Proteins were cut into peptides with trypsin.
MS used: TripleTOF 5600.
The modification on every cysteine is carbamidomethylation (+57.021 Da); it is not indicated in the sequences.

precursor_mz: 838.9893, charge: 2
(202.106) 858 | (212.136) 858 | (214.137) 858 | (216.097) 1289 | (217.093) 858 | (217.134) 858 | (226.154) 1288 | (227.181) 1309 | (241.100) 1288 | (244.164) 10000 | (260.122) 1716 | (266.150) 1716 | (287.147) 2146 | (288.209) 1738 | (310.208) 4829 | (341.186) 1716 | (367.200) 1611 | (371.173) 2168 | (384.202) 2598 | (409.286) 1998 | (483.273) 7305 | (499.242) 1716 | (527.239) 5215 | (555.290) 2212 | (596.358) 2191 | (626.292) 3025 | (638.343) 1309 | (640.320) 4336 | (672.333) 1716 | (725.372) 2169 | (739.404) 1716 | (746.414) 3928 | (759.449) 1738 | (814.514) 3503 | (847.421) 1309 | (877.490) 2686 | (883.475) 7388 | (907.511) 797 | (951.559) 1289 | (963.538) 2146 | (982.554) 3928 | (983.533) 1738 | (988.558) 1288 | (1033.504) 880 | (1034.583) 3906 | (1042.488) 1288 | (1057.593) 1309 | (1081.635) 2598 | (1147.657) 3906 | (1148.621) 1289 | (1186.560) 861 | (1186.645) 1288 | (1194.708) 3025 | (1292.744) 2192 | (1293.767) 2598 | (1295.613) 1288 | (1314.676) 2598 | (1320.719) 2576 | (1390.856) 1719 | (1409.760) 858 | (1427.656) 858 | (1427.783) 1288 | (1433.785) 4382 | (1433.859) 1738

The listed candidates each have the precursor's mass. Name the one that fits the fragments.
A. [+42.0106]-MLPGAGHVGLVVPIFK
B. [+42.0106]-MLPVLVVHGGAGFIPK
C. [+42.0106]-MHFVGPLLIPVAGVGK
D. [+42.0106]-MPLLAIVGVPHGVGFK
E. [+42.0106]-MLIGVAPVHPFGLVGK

Option B: [+42.0106]-MLPVLVVHGGAGFIPK. Looking at matched b and y ions, we get 3 for A, 14 for B, 0 for C, 2 for D and 2 for E.

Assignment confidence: 0.90
Fragment matches: 244.16 = y2 | 883.48 = y9 | 483.27 = b4 | 1433.79 = b14 | 746.41 = y8 | 982.55 = y10 | 1194.71 = y12 | 384.20 = b3 | 1081.64 = y11 | 1293.77 = y13 | 1320.72 = b13 | 596.36 = b5 | 287.15 = b2 | 409.29 = internal-PVLV | 1390.86 = y14 | 226.15 = y2-H2O | 988.56 = b9